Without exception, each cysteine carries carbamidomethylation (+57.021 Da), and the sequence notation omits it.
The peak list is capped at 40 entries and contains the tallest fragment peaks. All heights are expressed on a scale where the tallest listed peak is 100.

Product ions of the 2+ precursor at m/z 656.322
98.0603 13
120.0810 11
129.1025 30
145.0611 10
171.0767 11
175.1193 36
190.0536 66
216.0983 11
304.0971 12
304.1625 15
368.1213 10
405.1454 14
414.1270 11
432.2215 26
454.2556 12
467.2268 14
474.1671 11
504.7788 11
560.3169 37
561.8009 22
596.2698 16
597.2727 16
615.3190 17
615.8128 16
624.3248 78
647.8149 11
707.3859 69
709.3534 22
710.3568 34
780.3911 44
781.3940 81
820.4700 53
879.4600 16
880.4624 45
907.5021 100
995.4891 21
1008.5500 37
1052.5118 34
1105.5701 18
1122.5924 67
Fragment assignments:
120.08 imm F
175.12 y1
190.05 b1
216.10 internal-NT
304.10 b2
304.16 y2
405.15 b3
432.22 y3
454.26 y7++
474.17 b4-H2O
504.78 y8++
560.32 y4
561.80 y9++
624.32 precursor-CH4SO++
647.81 precursor-NH3++
707.39 y5
820.47 y6
907.50 y7
1008.55 y8
1105.57 y9-NH3
1122.59 y9
Leading candidate: [Acetyl]-M[Oxidation]NTSLFKQER
Posterior probability: 99%
Alternatives: -
Modified residues: acetylation on the N-terminus and oxidation on M1
Monoisotopic mass: 1310.6289 Da
Matched intensity: 61%
Precursor neutral mass: 1310.629 Da
Stretches of unproven order: none

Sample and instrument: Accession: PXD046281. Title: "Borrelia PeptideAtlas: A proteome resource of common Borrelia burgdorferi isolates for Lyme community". The sample is from Borreliella burgdorferi. Conditions of this sample: run type: fraction series; strain: B31-5A4; extract: total proteome, high pH reversed-phase fractionation; fraction: fraction 6.